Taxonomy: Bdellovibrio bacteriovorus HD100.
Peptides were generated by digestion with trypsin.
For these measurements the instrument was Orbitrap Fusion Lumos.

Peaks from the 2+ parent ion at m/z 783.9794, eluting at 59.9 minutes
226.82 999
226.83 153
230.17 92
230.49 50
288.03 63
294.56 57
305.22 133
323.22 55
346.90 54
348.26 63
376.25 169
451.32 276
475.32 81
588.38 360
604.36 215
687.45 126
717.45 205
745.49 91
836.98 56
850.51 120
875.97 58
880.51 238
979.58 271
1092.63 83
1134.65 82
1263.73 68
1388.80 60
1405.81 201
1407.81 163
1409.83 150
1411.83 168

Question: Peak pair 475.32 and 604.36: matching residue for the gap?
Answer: Peak-to-peak difference 129.04; matches glutamate (E), residue mass 129.04.

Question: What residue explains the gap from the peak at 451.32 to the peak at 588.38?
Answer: The gap amounts to 137.06; the matching residue is histidine (H) at residue mass 137.06.

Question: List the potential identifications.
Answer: [TMTpro]-AVELYVHK[TMTpro], confident, 99%

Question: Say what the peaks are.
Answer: 305.22 whole tag, 348.26 a(1), 376.25 b(1), 451.32 y(1), 475.32 b(2), 588.38 y(2), 604.36 b(3), 687.45 y(3), 717.45 b(4), 850.51 y(4), 880.51 b(5), 979.58 b(6), 1092.63 y(6)

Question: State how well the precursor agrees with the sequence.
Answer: theoretical_mz=783.9786; error=+1.0 ppm.

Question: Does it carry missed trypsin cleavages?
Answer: None were missed.

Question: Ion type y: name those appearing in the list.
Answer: y1, y2, y3, y4 and y6.